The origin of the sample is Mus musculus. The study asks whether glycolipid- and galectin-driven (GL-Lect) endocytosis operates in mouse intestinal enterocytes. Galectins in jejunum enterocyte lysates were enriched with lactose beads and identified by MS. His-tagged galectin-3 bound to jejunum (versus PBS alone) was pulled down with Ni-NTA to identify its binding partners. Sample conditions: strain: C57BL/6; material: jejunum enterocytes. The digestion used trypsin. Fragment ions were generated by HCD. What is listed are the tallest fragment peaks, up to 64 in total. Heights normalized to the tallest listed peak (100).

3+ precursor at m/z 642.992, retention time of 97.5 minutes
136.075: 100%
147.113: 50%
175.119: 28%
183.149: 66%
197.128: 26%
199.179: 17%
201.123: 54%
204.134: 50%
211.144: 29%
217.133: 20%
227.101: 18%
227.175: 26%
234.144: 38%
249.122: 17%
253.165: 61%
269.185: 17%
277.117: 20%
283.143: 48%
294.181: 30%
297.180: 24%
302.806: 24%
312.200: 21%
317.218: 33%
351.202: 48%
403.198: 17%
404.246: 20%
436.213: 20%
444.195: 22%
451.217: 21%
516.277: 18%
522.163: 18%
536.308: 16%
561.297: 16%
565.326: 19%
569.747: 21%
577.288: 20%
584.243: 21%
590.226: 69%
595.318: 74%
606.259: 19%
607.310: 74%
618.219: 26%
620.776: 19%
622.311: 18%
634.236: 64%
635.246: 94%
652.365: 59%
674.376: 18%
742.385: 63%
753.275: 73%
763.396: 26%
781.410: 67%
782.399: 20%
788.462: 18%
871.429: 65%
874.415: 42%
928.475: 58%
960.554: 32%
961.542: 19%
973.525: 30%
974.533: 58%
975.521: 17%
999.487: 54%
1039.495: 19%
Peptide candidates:
  (ac)-IRPGEFEQFESTIGFK | 0.80
Precursor neutral mass: 1925.954 Da
What each peak is: 147.11 = y1, 294.18 = y2, 351.20 = y3, 652.37 = y6, 781.41 = y7, 928.48 = y8, 312.20 = b2, 595.32 = b5, 742.39 = b6, 871.43 = b7, 436.21 = b7^2, 999.49 = b8, 763.40 = y7-H2O